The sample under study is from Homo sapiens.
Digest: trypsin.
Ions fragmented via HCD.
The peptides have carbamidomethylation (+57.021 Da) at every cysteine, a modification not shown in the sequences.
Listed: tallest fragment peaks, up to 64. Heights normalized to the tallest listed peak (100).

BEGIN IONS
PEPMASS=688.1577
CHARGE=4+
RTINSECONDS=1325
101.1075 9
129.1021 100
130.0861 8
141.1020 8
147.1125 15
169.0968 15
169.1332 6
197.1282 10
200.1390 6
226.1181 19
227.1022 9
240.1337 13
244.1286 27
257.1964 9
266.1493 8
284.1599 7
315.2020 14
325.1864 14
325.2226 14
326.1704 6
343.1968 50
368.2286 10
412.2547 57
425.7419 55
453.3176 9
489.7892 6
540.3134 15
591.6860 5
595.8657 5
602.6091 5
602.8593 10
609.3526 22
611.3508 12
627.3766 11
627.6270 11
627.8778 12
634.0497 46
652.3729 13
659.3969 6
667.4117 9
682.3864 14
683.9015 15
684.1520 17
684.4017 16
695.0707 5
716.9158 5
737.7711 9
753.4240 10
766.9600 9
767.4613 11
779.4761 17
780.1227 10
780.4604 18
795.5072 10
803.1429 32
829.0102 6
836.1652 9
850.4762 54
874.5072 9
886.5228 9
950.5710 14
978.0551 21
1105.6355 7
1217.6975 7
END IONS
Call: KDVPVKKPAGPSISKPAAKPAAAGAPPAK
Assignment confidence: 99%
Next best: n/a
Mods: none
Theoretical neutral mass: 2748.6014 Da
Bond coverage: 18 of 28
Organism: Homo sapiens
Order taken from the database: P4-V5, P8-S12, S14-K15, P16-A18, G24-A25, P27-A28
Assignments: y1-H2O 129.1021, y4 412.2547, y10++ 425.7419, y10 850.4762, b3 343.1968, b19+++ 634.0497, y26+++ 803.1429, b2 244.1286, y14++ 609.3526, y22++ 978.0551, b2-H2O 226.1181, b25+++ isotope 780.4604, p-NH3++++ isotope 684.1520, p-NH3++++ 2nd isotope 684.4017, p-NH3++++ 683.9015, y6 540.3134, y1 147.1125, int PA 169.0968, int PVK 325.2226, y8 682.3864, b19++ 950.5710, b3-H2O 325.1864, y3 315.2020, int PAA 240.1337, y22+++ 652.3729, y27++++ 2nd isotope 627.8778, y7 611.3508, y27++++ isotope 627.6270, y27++++ 627.3766, b15++ isotope 767.4613, b25+++ 780.1227, int KPAA 368.2286, y9 753.4240, b7 795.5072, b12++ 602.8593, int VP 197.1282, int PVKK 453.3176, y27+++ 836.1652, b15++ 766.9600, b18++ 886.5228, a1 101.1075, y24+++ 737.7711, int KK 257.1964, b2-NH3 227.1022, b6 667.4117, y28+++ 874.5072, int PA-CO 141.1020, y1-NH3 130.0861, int APP 266.1493, y14 1217.6975, int VP-CO 169.1332, y11++ 489.7892, b3-NH3 326.1704, b13++ 659.3969, y2-H2O 200.1390, y26++++ 602.6091, y23+++ 695.0707, y16++ 716.9158